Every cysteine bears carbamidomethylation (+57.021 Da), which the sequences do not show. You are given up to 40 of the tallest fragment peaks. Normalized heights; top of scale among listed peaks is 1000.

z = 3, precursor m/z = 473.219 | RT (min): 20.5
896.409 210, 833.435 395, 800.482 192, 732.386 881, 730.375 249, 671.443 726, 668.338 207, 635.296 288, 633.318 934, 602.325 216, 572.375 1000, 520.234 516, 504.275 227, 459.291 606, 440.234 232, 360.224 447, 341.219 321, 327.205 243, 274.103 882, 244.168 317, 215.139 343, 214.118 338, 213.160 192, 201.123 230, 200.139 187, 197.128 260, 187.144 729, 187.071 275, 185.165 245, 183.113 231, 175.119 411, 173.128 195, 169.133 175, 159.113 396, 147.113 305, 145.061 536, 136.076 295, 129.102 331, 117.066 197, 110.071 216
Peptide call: MNLYGFHDHQR 0.90
Modifications: none
Chemical formula: C62H88N20O17S
Calculated mass: 1416.6357 Da
Share of listed intensity explained: 11%
Bond coverage: 3 of 10
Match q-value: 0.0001
Precursor neutral mass: 1416.635 Da
Peak annotations: immonium H (110.07), immonium Y (136.08), y1+ (175.12), y3+ (440.23), y10-NH3++ (635.30), y7+ (896.41)
Further peaks fit a co-eluting peptide: LTVLSEER (2+, m/z 473.76): b2+ (215.14), y4+ (520.23), y5+ (633.32), y6+ (732.39), y7+ (833.44)

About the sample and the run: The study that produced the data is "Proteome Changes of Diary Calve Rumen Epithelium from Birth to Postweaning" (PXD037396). The biological material was derived from Bos taurus. Conditions of this sample: strain: Holstein; material: rumen epithelium. Protease used: trypsin. Recorded with HCD fragmentation (instrument: Q Exactive HF).